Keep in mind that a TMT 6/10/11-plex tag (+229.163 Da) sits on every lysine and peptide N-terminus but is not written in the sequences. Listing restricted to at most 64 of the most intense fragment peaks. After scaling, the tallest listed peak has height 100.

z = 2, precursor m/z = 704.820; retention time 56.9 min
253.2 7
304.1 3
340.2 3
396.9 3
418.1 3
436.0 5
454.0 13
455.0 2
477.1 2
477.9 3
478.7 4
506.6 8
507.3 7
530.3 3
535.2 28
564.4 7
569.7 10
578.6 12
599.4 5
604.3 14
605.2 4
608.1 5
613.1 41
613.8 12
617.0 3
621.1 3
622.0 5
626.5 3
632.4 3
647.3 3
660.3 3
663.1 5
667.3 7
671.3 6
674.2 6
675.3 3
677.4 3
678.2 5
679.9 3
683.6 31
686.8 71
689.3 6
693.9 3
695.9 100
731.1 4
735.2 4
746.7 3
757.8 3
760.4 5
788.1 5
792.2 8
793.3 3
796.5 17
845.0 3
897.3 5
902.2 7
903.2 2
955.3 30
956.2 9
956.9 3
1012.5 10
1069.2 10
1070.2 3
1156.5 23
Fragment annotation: 253.2: y2; 340.2: y3; 454.0: y5; 674.2: y7; 507.3: b3; 564.4: b4; 678.2: b6; 735.2: b7; 792.2: b8; 955.3: b9; 1012.5: b10; 1069.2: b11; 1156.5: b12; 604.3: b5-NH3; 660.3: b6-H2O; 695.9: precursor-H2O 2+; 455.0: y5 isotope; 605.2: b5-NH3 isotope; 675.3: y7 isotope; 793.3: b8 isotope; 956.2: b9 isotope; 1070.2: b11 isotope
What it could be:
  GGYGGGGGYGGSSF 99%
PTMs: only the fixed ones
Chemical formula: C59[13C]4H86N15[15N]O21
Calculated monoisotopic mass: 1407.6258 Da
Explained intensity: 43%
From protein: Heterogeneous nuclear ribonucleoprotein A0 (HNRNPA0, Q13151)
Position in protein: 292-305
Measured neutral mass: 1407.625 Da
Residues whose order the peaks leave open: G1-Y3, S13-F14

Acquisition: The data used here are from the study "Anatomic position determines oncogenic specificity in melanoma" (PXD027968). The biological material was derived from Homo sapiens. The enzyme used for digestion was trypsin. Acquisition: CID on Orbitrap Fusion Lumos. Expect fragment mass errors of up to 0.5 m/z.